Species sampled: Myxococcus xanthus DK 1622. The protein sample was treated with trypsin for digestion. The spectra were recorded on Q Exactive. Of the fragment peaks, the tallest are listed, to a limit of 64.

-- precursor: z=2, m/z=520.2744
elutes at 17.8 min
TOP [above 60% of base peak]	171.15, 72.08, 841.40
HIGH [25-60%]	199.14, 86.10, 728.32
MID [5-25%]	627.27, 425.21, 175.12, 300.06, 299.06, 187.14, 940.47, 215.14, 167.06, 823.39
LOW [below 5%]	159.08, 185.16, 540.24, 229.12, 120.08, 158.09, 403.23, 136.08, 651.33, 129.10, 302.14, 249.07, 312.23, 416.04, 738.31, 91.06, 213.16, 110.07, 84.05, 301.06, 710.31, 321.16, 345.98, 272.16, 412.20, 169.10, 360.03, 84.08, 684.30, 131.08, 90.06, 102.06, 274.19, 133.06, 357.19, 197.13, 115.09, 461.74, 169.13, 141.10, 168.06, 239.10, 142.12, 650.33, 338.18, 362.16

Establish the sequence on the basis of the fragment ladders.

Neutral mass 1038.534 Da (precursor m/z 520.2744, 2+).

Reading the y ions from the C-terminus, with water plus a proton (19.018) as the start:
y1 175.12: +156.10 = R
y2 338.18: +163.06 = Y
y3 425.21: +87.03 = S
y4 540.24: +115.03 = D
y5 627.27: +87.03 = S
y6 728.32: +101.05 = T
y7 841.40: +113.08 = L/I
y8 940.47: +99.07 = V
Subtracting the last y ion from MH+: 99.07 = V

b-ion ladder, read starting at the N-terminus, from a single proton (1.007):
b2 199.14: +198.13 = a mass that would fit V + V
b3 312.23: +113.09 = L/I

The peptide comes out as VVLTSDSYR, calculated mass 1038.535 Da. Telling L from I takes more than these masses.

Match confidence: high
Matched peaks: V immonium = 72.08, L/I immonium = 86.10, Y immonium = 136.08, y1-NH3 = 158.09, a2 = 171.15, y1 = 175.12, VL-CO internal = 185.16, LT-CO internal = 187.14, LT-H2O internal = 197.13, b2 = 199.14, VL internal = 213.16, LT internal = 215.14, b3 = 312.23, y2-NH3 = 321.16, y2 = 338.18, y7-H2O++ = 412.20, y3 = 425.21, y8-H2O++ = 461.74, y4 = 540.24, y5 = 627.27, y6-H2O = 710.31, y6 = 728.32, y7-H2O = 823.39, y7 = 841.40, y8 = 940.47